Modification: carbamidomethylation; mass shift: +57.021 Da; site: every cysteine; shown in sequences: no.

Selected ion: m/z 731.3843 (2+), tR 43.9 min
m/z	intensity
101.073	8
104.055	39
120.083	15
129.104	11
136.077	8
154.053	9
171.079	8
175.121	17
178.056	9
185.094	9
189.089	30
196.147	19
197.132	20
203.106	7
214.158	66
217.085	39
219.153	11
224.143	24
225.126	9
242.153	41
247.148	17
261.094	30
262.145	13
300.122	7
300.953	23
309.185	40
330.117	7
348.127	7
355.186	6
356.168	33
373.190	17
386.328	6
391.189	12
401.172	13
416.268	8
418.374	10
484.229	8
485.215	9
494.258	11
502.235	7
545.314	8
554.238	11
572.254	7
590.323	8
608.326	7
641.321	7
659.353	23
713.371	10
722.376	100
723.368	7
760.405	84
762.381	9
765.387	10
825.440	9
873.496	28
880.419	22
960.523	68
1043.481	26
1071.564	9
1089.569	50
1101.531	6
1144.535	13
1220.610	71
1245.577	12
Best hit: QLMESITNEQLR (0.99)
Calculated mass: 1460.7293 Da; Mass error: +16.9 ppm; Explained intensity: 64%; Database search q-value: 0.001
Marked peaks:
- 175.12: y1
- 416.27: y3
- 545.31: y4
- 659.35: y5
- 760.41: y6
- 873.50: y7
- 960.52: y8
- 1089.57: y9
- 1220.61: y10
- 242.15: b2
- 502.24: b4
- 1071.56: y9-H2O
- 224.14: b2-H2O
- 225.13: b2-NH3
- 355.19: b3-H2O
- 356.17: b3-NH3
- 484.23: b4-H2O
- 485.22: b4-NH3
- 101.07: a1
- 214.16: a2
- 722.38: precursor-H2O^2
- 189.09: int. ES-CO
- 217.09: int. ES
- 261.09: int. ME
- 330.12: int. MES-H2O
- 348.13: int. MES
- 104.06: immonium M

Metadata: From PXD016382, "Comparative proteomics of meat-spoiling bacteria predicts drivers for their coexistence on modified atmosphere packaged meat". Sample conditions: material: bacterial cells; medium: meat simulation medium; time: exponential growth phase. The digesting enzyme was trypsin. Fragmentation was carried out by HCD, with Q Exactive HF-X as the instrument.